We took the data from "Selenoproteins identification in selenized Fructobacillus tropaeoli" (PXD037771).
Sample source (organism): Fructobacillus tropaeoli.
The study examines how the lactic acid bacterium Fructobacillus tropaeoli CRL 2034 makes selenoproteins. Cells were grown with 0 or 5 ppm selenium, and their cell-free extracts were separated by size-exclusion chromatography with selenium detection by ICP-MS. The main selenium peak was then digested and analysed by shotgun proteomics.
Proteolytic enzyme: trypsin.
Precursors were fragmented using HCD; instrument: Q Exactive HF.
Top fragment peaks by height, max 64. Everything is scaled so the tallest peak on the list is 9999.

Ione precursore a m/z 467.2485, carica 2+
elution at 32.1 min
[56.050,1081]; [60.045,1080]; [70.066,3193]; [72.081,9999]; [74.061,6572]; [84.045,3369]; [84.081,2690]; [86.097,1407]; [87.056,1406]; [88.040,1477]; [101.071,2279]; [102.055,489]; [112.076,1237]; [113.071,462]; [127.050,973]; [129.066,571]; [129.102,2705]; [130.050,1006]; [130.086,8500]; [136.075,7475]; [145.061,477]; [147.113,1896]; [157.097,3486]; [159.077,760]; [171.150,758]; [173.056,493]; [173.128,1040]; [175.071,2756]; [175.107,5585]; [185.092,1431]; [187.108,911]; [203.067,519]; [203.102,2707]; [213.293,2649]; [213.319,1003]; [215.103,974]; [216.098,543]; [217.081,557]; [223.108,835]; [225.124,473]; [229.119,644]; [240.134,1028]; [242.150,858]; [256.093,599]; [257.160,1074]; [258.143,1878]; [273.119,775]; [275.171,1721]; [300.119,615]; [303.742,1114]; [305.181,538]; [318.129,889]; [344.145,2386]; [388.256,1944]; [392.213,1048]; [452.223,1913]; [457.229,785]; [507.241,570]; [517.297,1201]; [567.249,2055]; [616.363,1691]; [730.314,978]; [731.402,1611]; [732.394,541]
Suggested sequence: TTDVELQK
Estimated probability: 99%
Mods: none; Molecular formula: C39H68N10O16; Precursor error: +1.0 ppm; Intensity explained: 60%; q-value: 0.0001; Stretches of unproven order: none
Marked peaks: [(72.08, "imm V"), (74.06, "a1"), (84.05, "imm E-H2O"), (84.08, "imm K-NH3"), (86.10, "imm L/I"), (88.04, "imm D"), (101.07, "imm Q"), (102.06, "imm E"), (129.10, "y1-H2O"), (130.09, "y1-NH3"), (147.11, "y1"), (175.11, "a2"), (185.09, "b2-H2O"), (187.11, "internal DV-CO"), (203.10, "b2"), (215.10, "internal DV"), (217.08, "internal TD"), (229.12, "internal VE"), (242.15, "internal LQ"), (257.16, "y2-H2O"), (258.14, "y2-NH3"), (275.17, "y2"), (300.12, "b3-H2O"), (318.13, "b3"), (344.15, "internal DVE"), (388.26, "y3"), (457.23, "internal DVEL"), (517.30, "y4"), (616.36, "y5")]